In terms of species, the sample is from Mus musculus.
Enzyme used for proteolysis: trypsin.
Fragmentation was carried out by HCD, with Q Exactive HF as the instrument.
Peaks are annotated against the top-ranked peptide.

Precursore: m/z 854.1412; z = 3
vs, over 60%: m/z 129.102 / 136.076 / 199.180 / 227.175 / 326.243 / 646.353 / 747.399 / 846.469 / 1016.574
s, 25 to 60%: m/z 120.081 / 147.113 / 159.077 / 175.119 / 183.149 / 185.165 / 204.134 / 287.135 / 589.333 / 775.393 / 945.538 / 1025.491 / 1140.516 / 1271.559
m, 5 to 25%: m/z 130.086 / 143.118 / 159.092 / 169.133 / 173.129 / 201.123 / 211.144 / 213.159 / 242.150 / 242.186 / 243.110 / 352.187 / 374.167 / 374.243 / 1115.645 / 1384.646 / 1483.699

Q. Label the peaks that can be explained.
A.
147.113: y1 +K
204.134: y2 +G
374.243: y4 +GI
589.333: y7 +GGT
646.353: y8 +G
747.399: y9 +T
846.469: y10 +V
945.538: y11 +V
1016.574: y12 +A
1115.645: y13 +V
159.077: b2 +TG
287.135: b3 +Q
374.167: b4 +S
129.102: y1-18
130.086: y1-17
173.129: int VT-28
199.180: int LL-28
201.123: int VT
227.175: int LL
242.150: int AGL
242.186: int LK
243.110: int NQ
136.076: imm(Y)

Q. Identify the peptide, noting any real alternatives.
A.
1) TGQSYLAAGLLKNQVAVVTGGGTGIGK (prob. 99%)

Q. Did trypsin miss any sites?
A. 1 altogether: after K12.

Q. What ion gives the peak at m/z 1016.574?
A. Ion: y12. m/z: 1016.574. Corresponds to the last 12 residues (AVVTGGGTGIGK), charge 1+.

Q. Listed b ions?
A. b2, b3 and b4.